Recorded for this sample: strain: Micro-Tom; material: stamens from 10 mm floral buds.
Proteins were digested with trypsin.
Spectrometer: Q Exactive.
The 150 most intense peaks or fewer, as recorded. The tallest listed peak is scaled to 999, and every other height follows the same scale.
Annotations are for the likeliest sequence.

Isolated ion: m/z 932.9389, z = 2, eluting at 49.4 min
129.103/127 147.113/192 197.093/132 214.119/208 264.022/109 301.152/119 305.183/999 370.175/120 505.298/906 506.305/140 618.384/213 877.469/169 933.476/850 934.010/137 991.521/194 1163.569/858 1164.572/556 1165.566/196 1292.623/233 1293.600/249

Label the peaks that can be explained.
y1-H2O = 129.103; y1 = 147.113; b2-NH3 = 197.093; b2 = 214.119; b3 = 301.152; y3 = 305.183; b4-H2O = 370.175; y5 = 505.298; y5 iso1 = 506.305; y6 = 618.384; y8 = 877.469; y9 = 991.521; y11 = 1163.569; y11 iso1 = 1164.572; y11 iso2 = 1165.566; y12 = 1292.623

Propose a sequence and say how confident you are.
VNSSNAEGDNC[Carbamidomethyl]VISISAK, high, 99%

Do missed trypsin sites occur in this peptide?
No missed cleavages.

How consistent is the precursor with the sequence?
The theoretical value, m/z 932.9389, yields a relative error of 0.0 ppm.

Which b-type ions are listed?
b2 and b3.

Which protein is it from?
K Homology domain-containing protein (A0A3Q7F1Y7), residues 317 to 334.